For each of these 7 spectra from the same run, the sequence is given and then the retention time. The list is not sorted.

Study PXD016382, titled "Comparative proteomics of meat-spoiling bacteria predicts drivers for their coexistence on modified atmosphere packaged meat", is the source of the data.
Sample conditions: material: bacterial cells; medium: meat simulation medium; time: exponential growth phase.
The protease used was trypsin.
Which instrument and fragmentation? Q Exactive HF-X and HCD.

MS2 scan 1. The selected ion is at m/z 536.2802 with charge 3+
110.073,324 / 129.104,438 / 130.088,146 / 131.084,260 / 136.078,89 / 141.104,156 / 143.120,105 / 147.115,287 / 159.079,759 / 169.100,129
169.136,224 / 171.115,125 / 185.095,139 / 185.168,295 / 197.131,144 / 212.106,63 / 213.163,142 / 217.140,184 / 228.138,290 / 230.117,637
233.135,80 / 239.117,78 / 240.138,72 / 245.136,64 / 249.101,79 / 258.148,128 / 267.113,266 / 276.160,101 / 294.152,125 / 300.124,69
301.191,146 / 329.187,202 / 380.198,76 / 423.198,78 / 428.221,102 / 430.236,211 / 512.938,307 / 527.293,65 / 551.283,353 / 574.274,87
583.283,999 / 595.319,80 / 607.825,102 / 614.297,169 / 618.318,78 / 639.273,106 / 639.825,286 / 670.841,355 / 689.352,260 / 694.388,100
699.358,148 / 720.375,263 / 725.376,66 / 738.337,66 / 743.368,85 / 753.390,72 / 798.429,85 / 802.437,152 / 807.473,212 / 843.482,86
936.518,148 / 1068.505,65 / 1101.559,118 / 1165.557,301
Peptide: TGAVIPSDKVTDEM[Oxidation]K - 99%
Peak labels:
110.073,324 (n/a) / 129.104,438 (y1-H2O) / 130.088,146 (y1-NH3) / 131.084,260 (a2) / 136.078,89 (n/a) / 141.104,156 (n/a) / 143.120,105 (n/a) / 147.115,287 (y1) / 159.079,759 (b2) / 169.100,129 (n/a)
169.136,224 (n/a) / 171.115,125 (n/a) / 185.095,139 (n/a) / 185.168,295 (n/a) / 197.131,144 (n/a) / 212.106,63 (b3-H2O) / 213.163,142 (n/a) / 217.140,184 (n/a) / 228.138,290 (internal GAV) / 230.117,637 (b3)
233.135,80 (n/a) / 239.117,78 (n/a) / 240.138,72 (n/a) / 245.136,64 (n/a) / 249.101,79 (n/a) / 258.148,128 (n/a) / 267.113,266 (n/a) / 276.160,101 (n/a) / 294.152,125 (y2) / 300.124,69 (internal PSD)
301.191,146 (a4) / 329.187,202 (b4) / 380.198,76 (n/a) / 423.198,78 (y3) / 428.221,102 (internal PSDK) / 430.236,211 (internal SDKV) / 512.938,307 (n/a) / 527.293,65 (internal PSDKV) / 551.283,353 (y10-CH4SO(2+)) / 574.274,87 (y10-H2O(2+))
583.283,999 (y10(2+)) / 595.319,80 (n/a) / 607.825,102 (y11-CH4SO(2+)) / 614.297,169 (n/a) / 618.318,78 (n/a) / 639.273,106 (y5) / 639.825,286 (y11(2+)) / 670.841,355 (n/a) / 689.352,260 (n/a) / 694.388,100 (n/a)
699.358,148 (n/a) / 720.375,263 (n/a) / 725.376,66 (n/a) / 738.337,66 (n/a) / 743.368,85 (n/a) / 753.390,72 (y14(2+)) / 798.429,85 (n/a) / 802.437,152 (y7-CH4SO) / 807.473,212 (n/a) / 843.482,86 (n/a)
936.518,148 (n/a) / 1068.505,65 (y9) / 1101.559,118 (y10-CH4SO) / 1165.557,301 (y10)
RT: 32.3 min

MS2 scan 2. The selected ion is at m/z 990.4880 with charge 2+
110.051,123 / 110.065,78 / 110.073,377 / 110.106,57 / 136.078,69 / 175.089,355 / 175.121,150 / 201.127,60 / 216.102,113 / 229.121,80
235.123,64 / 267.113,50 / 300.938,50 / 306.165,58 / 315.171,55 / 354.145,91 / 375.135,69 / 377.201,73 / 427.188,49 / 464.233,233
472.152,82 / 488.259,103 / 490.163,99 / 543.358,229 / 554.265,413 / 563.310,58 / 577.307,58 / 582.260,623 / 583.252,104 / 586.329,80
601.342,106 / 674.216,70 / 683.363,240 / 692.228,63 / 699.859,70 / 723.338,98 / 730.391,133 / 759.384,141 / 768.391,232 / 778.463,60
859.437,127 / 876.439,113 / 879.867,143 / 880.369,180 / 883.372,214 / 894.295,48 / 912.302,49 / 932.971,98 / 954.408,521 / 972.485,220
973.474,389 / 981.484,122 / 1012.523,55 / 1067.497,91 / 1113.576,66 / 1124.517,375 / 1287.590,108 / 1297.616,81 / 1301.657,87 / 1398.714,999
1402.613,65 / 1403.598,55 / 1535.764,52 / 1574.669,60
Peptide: DISEHPSTTTIDYLMTR - 99%
Peak labels:
110.051,123 (n/a) / 110.065,78 (n/a) / 110.073,377 (immonium H) / 110.106,57 (n/a) / 136.078,69 (immonium Y) / 175.089,355 (n/a) / 175.121,150 (y1) / 201.127,60 (a2) / 216.102,113 (n/a) / 229.121,80 (b2)
235.123,64 (n/a) / 267.113,50 (n/a) / 300.938,50 (n/a) / 306.165,58 (n/a) / 315.171,55 (n/a) / 354.145,91 (internal SEH) / 375.135,69 (n/a) / 377.201,73 (n/a) / 427.188,49 (b4-H2O) / 464.233,233 (n/a)
472.152,82 (n/a) / 488.259,103 (n/a) / 490.163,99 (n/a) / 543.358,229 (n/a) / 554.265,413 (a5) / 563.310,58 (n/a) / 577.307,58 (n/a) / 582.260,623 (b5) / 583.252,104 (n/a) / 586.329,80 (n/a)
601.342,106 (n/a) / 674.216,70 (n/a) / 683.363,240 (y5) / 692.228,63 (n/a) / 699.859,70 (y12(2+)) / 723.338,98 (n/a) / 730.391,133 (n/a) / 759.384,141 (y13-H2O(2+)) / 768.391,232 (y13(2+)) / 778.463,60 (n/a)
859.437,127 (n/a) / 876.439,113 (n/a) / 879.867,143 (n/a) / 880.369,180 (n/a) / 883.372,214 (n/a) / 894.295,48 (n/a) / 912.302,49 (n/a) / 932.971,98 (y16(2+)) / 954.408,521 (n/a) / 972.485,220 (n/a)
973.474,389 (n/a) / 981.484,122 (prec-H2O(2+)) / 1012.523,55 (y8) / 1067.497,91 (n/a) / 1113.576,66 (y9) / 1124.517,375 (n/a) / 1287.590,108 (n/a) / 1297.616,81 (b12) / 1301.657,87 (y11) / 1398.714,999 (y12)
1402.613,65 (n/a) / 1403.598,55 (n/a) / 1535.764,52 (y13) / 1574.669,60 (n/a)
RT: 51.1 min

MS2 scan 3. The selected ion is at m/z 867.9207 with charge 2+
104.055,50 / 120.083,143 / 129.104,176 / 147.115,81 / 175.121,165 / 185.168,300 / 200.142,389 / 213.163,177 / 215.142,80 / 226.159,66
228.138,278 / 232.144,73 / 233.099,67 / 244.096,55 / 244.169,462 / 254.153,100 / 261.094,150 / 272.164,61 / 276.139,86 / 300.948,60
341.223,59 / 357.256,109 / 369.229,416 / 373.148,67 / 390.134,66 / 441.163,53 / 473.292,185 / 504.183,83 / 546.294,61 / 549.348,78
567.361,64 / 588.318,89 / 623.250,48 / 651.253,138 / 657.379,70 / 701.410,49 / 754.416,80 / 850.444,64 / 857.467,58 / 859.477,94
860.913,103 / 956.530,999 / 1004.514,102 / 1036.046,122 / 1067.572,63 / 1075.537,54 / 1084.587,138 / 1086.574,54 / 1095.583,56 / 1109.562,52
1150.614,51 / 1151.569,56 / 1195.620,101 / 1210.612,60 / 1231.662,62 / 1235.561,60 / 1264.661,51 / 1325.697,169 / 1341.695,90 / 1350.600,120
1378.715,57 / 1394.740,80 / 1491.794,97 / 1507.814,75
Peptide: MEENFQPSAIDGAIGR - 99%
Peak labels:
104.055,50 (immonium M) / 120.083,143 (immonium F) / 129.104,176 (n/a) / 147.115,81 (n/a) / 175.121,165 (y1) / 185.168,300 (n/a) / 200.142,389 (n/a) / 213.163,177 (n/a) / 215.142,80 (n/a) / 226.159,66 (n/a)
228.138,278 (n/a) / 232.144,73 (y2) / 233.099,67 (a2) / 244.096,55 (internal DGA) / 244.169,462 (n/a) / 254.153,100 (internal SAI-H2O) / 261.094,150 (b2) / 272.164,61 (internal SAI) / 276.139,86 (n/a) / 300.948,60 (n/a)
341.223,59 (n/a) / 357.256,109 (n/a) / 369.229,416 (n/a) / 373.148,67 (n/a) / 390.134,66 (n/a) / 441.163,53 (n/a) / 473.292,185 (y5) / 504.183,83 (b4) / 546.294,61 (n/a) / 549.348,78 (n/a)
567.361,64 (n/a) / 588.318,89 (y6) / 623.250,48 (n/a) / 651.253,138 (b5) / 657.379,70 (n/a) / 701.410,49 (y7) / 754.416,80 (n/a) / 850.444,64 (n/a) / 857.467,58 (n/a) / 859.477,94 (y9)
860.913,103 (n/a) / 956.530,999 (y10) / 1004.514,102 (n/a) / 1036.046,122 (n/a) / 1067.572,63 (y11-NH3) / 1075.537,54 (n/a) / 1084.587,138 (y11) / 1086.574,54 (n/a) / 1095.583,56 (n/a) / 1109.562,52 (n/a)
1150.614,51 (n/a) / 1151.569,56 (n/a) / 1195.620,101 (n/a) / 1210.612,60 (n/a) / 1231.662,62 (y12) / 1235.561,60 (n/a) / 1264.661,51 (n/a) / 1325.697,169 (n/a) / 1341.695,90 (n/a) / 1350.600,120 (n/a)
1378.715,57 (n/a) / 1394.740,80 (n/a) / 1491.794,97 (n/a) / 1507.814,75 (n/a)
RT: 48.7 min

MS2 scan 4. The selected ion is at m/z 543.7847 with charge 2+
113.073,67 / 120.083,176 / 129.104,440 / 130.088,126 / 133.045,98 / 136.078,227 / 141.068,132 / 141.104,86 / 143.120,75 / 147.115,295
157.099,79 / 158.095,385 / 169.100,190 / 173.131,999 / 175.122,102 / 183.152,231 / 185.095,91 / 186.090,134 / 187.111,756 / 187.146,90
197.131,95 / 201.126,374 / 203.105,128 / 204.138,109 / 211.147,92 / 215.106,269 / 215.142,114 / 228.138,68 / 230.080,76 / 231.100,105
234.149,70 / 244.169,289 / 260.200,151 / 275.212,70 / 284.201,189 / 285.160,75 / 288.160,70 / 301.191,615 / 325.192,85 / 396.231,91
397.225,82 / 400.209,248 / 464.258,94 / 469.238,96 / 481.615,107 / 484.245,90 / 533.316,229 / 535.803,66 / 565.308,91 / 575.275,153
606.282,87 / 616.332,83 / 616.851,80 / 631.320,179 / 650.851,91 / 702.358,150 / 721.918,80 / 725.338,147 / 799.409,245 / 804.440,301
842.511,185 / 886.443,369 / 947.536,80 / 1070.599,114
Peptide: SISPAFSSYK - 99%
Peak labels:
113.073,67 (n/a) / 120.083,176 (immonium F) / 129.104,440 (y1-H2O) / 130.088,126 (y1-NH3) / 133.045,98 (n/a) / 136.078,227 (immonium Y) / 141.068,132 (n/a) / 141.104,86 (n/a) / 143.120,75 (n/a) / 147.115,295 (y1)
157.099,79 (n/a) / 158.095,385 (n/a) / 169.100,190 (n/a) / 173.131,999 (a2) / 175.122,102 (n/a) / 183.152,231 (n/a) / 185.095,91 (n/a) / 186.090,134 (n/a) / 187.111,756 (n/a) / 187.146,90 (n/a)
197.131,95 (n/a) / 201.126,374 (b2) / 203.105,128 (n/a) / 204.138,109 (n/a) / 211.147,92 (n/a) / 215.106,269 (n/a) / 215.142,114 (n/a) / 228.138,68 (n/a) / 230.080,76 (n/a) / 231.100,105 (n/a)
234.149,70 (n/a) / 244.169,289 (n/a) / 260.200,151 (n/a) / 275.212,70 (n/a) / 284.201,189 (n/a) / 285.160,75 (n/a) / 288.160,70 (b3) / 301.191,615 (n/a) / 325.192,85 (n/a) / 396.231,91 (n/a)
397.225,82 (n/a) / 400.209,248 (y7(2+)) / 464.258,94 (n/a) / 469.238,96 (n/a) / 481.615,107 (n/a) / 484.245,90 (y4) / 533.316,229 (n/a) / 535.803,66 (n/a) / 565.308,91 (n/a) / 575.275,153 (n/a)
606.282,87 (n/a) / 616.332,83 (n/a) / 616.851,80 (n/a) / 631.320,179 (y5) / 650.851,91 (n/a) / 702.358,150 (y6) / 721.918,80 (n/a) / 725.338,147 (n/a) / 799.409,245 (y7) / 804.440,301 (n/a)
842.511,185 (n/a) / 886.443,369 (y8) / 947.536,80 (n/a) / 1070.599,114 (n/a)
RT: 39.9 min

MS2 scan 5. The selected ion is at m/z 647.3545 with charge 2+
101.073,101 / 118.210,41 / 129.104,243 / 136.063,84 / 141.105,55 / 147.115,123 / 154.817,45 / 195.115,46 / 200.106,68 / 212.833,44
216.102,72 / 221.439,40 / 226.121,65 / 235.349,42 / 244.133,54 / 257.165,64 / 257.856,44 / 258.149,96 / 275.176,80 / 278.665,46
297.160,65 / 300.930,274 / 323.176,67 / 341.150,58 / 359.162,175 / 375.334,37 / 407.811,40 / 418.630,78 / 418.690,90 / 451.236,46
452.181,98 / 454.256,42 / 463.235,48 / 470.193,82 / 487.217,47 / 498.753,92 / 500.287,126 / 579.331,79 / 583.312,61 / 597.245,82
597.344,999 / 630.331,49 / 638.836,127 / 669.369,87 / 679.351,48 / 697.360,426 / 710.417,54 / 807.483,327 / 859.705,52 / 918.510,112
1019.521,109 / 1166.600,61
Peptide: KDDQPLPPQQK - 99%
Peak labels:
101.073,101 (immonium Q) / 118.210,41 (n/a) / 129.104,243 (y1-H2O) / 136.063,84 (n/a) / 141.105,55 (n/a) / 147.115,123 (y1) / 154.817,45 (n/a) / 195.115,46 (internal PP) / 200.106,68 (n/a) / 212.833,44 (n/a)
216.102,72 (n/a) / 221.439,40 (n/a) / 226.121,65 (b2-H2O) / 235.349,42 (n/a) / 244.133,54 (b2) / 257.165,64 (y2-H2O) / 257.856,44 (n/a) / 258.149,96 (y2-NH3) / 275.176,80 (y2) / 278.665,46 (n/a)
297.160,65 (n/a) / 300.930,274 (n/a) / 323.176,67 (internal PPQ) / 341.150,58 (b3-H2O) / 359.162,175 (b3) / 375.334,37 (n/a) / 407.811,40 (n/a) / 418.630,78 (n/a) / 418.690,90 (n/a) / 451.236,46 (internal PPQQ)
452.181,98 (n/a) / 454.256,42 (n/a) / 463.235,48 (n/a) / 470.193,82 (b4-NH3) / 487.217,47 (b4) / 498.753,92 (n/a) / 500.287,126 (y4) / 579.331,79 (n/a) / 583.312,61 (y10(2+)) / 597.245,82 (n/a)
597.344,999 (y5) / 630.331,49 (n/a) / 638.836,127 (prec-NH3(2+)) / 669.369,87 (a6) / 679.351,48 (b6-H2O) / 697.360,426 (b6) / 710.417,54 (n/a) / 807.483,327 (y7) / 859.705,52 (n/a) / 918.510,112 (y8-NH3)
1019.521,109 (b9) / 1166.600,61 (n/a)
RT: 24.1 min

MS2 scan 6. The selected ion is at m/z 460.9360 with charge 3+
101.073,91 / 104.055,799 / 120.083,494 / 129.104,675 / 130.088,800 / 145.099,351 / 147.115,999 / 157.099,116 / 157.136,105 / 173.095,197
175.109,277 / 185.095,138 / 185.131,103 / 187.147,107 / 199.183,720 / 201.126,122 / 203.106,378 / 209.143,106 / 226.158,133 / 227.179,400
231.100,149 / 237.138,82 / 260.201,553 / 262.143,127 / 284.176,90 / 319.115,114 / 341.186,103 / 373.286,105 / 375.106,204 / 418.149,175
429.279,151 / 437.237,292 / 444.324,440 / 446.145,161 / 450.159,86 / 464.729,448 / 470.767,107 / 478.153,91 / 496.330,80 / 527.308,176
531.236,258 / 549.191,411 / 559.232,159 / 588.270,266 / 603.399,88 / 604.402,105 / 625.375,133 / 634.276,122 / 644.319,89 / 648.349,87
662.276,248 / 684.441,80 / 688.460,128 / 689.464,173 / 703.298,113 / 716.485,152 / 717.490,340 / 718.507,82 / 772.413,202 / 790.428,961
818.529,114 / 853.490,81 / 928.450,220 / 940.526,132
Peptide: ILLLPKDPNDDK - 99%
Peak labels:
101.073,91 (n/a) / 104.055,799 (n/a) / 120.083,494 (n/a) / 129.104,675 (y1-H2O) / 130.088,800 (y1-NH3) / 145.099,351 (n/a) / 147.115,999 (y1) / 157.099,116 (n/a) / 157.136,105 (n/a) / 173.095,197 (n/a)
175.109,277 (n/a) / 185.095,138 (n/a) / 185.131,103 (n/a) / 187.147,107 (n/a) / 199.183,720 (a2) / 201.126,122 (n/a) / 203.106,378 (n/a) / 209.143,106 (n/a) / 226.158,133 (n/a) / 227.179,400 (b2)
231.100,149 (n/a) / 237.138,82 (n/a) / 260.201,553 (n/a) / 262.143,127 (y2) / 284.176,90 (n/a) / 319.115,114 (n/a) / 341.186,103 (internal PKD) / 373.286,105 (n/a) / 375.106,204 (n/a) / 418.149,175 (n/a)
429.279,151 (n/a) / 437.237,292 (n/a) / 444.324,440 (n/a) / 446.145,161 (n/a) / 450.159,86 (n/a) / 464.729,448 (y8(2+)) / 470.767,107 (n/a) / 478.153,91 (n/a) / 496.330,80 (n/a) / 527.308,176 (n/a)
531.236,258 (n/a) / 549.191,411 (n/a) / 559.232,159 (n/a) / 588.270,266 (y5) / 603.399,88 (n/a) / 604.402,105 (n/a) / 625.375,133 (n/a) / 634.276,122 (n/a) / 644.319,89 (n/a) / 648.349,87 (n/a)
662.276,248 (n/a) / 684.441,80 (n/a) / 688.460,128 (n/a) / 689.464,173 (n/a) / 703.298,113 (y6) / 716.485,152 (n/a) / 717.490,340 (n/a) / 718.507,82 (n/a) / 772.413,202 (n/a) / 790.428,961 (n/a)
818.529,114 (n/a) / 853.490,81 (n/a) / 928.450,220 (y8) / 940.526,132 (n/a)
RT: 42.8 min

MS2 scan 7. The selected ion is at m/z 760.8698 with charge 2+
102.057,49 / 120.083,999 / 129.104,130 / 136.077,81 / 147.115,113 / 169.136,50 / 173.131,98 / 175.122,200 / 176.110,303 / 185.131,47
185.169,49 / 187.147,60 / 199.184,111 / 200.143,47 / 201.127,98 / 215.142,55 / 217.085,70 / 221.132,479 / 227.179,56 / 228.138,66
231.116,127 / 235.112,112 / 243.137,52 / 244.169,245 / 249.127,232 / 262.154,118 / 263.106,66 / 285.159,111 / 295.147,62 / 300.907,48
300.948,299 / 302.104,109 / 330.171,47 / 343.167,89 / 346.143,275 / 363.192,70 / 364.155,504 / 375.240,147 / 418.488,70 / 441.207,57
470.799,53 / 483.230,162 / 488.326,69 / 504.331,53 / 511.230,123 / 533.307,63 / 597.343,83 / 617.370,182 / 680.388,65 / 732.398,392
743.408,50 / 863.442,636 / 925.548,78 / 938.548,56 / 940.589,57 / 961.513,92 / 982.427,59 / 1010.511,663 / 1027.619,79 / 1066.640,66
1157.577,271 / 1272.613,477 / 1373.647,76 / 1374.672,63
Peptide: FTDFFMDEIISR - 99%
Peak labels:
102.057,49 (immonium E) / 120.083,999 (immonium F) / 129.104,130 (n/a) / 136.077,81 (n/a) / 147.115,113 (n/a) / 169.136,50 (n/a) / 173.131,98 (internal IS-CO) / 175.122,200 (y1) / 176.110,303 (n/a) / 185.131,47 (n/a)
185.169,49 (n/a) / 187.147,60 (n/a) / 199.184,111 (internal II-CO) / 200.143,47 (n/a) / 201.127,98 (internal IS) / 215.142,55 (internal EI-CO) / 217.085,70 (internal TD) / 221.132,479 (a2) / 227.179,56 (internal II) / 228.138,66 (n/a)
231.116,127 (b2-H2O) / 235.112,112 (internal DF-CO) / 243.137,52 (internal EI) / 244.169,245 (n/a) / 249.127,232 (b2) / 262.154,118 (y2) / 263.106,66 (internal DF) / 285.159,111 (n/a) / 295.147,62 (internal FF) / 300.907,48 (n/a)
300.948,299 (n/a) / 302.104,109 (n/a) / 330.171,47 (n/a) / 343.167,89 (n/a) / 346.143,275 (b3-H2O) / 363.192,70 (n/a) / 364.155,504 (b3) / 375.240,147 (y3) / 418.488,70 (n/a) / 441.207,57 (n/a)
470.799,53 (n/a) / 483.230,162 (a4) / 488.326,69 (y4) / 504.331,53 (n/a) / 511.230,123 (b4) / 533.307,63 (n/a) / 597.343,83 (n/a) / 617.370,182 (y5) / 680.388,65 (n/a) / 732.398,392 (y6)
743.408,50 (n/a) / 863.442,636 (y7) / 925.548,78 (n/a) / 938.548,56 (n/a) / 940.589,57 (n/a) / 961.513,92 (n/a) / 982.427,59 (n/a) / 1010.511,663 (y8) / 1027.619,79 (n/a) / 1066.640,66 (n/a)
1157.577,271 (y9) / 1272.613,477 (y10) / 1373.647,76 (y11) / 1374.672,63 (n/a)
RT: 62.1 min